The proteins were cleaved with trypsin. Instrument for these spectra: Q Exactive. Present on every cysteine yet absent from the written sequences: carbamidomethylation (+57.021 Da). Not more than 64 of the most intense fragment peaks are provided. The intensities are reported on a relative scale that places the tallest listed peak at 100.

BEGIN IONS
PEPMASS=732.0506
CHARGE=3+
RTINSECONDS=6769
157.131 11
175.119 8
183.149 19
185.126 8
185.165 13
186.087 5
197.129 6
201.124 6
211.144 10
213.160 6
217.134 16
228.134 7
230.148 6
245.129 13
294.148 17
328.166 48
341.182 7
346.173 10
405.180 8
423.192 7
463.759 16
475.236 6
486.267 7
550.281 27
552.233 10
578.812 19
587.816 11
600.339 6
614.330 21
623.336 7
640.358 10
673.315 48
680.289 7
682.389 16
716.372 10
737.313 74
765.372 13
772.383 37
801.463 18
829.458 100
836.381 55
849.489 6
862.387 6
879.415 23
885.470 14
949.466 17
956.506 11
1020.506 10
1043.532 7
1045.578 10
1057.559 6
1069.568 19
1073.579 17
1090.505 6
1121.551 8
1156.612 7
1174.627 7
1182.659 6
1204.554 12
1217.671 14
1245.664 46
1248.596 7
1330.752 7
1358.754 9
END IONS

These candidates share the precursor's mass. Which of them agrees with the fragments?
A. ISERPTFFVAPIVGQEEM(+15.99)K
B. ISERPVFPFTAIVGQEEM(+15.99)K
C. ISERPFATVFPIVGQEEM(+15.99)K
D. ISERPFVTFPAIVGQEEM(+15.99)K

Chosen: B (ISERPVFPFTAIVGQEEM(+15.99)K). Count the b and y ions that match: 13 for A, 21 for B, 13 for C and 17 for D.

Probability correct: 99%
Fragment ions: {"185.165": "int(IV-CO)", "186.087": "int(GQ)", "197.129": "int(PV)", "201.124": "b2", "213.160": "int(IV)", "217.134": "int(FP-CO)", "245.129": "int(FP)", "294.148": "y2", "405.180": "y3-H2O", "423.192": "y3", "463.759": "b8++", "475.236": "y8++", "486.267": "b4", "552.233": "y4", "578.812": "b10-H2O++", "587.816": "b10++", "614.330": "b11-H2O++", "623.336": "b11++", "673.315": "y6-CH4SO", "680.289": "y5", "682.389": "b6", "737.313": "y6", "772.383": "y7-CH4SO", "801.463": "a7", "829.458": "b7", "836.381": "y7", "885.470": "y8-CH4SO", "949.466": "y8", "956.506": "y9-CH4SO", "1020.506": "y9", "1045.578": "a9", "1057.559": "y10-CH4SO", "1073.579": "b9", "1121.551": "y10", "1156.612": "b10-H2O", "1174.627": "b10", "1217.671": "a11", "1245.664": "b11", "1330.752": "a12", "1358.754": "b12"}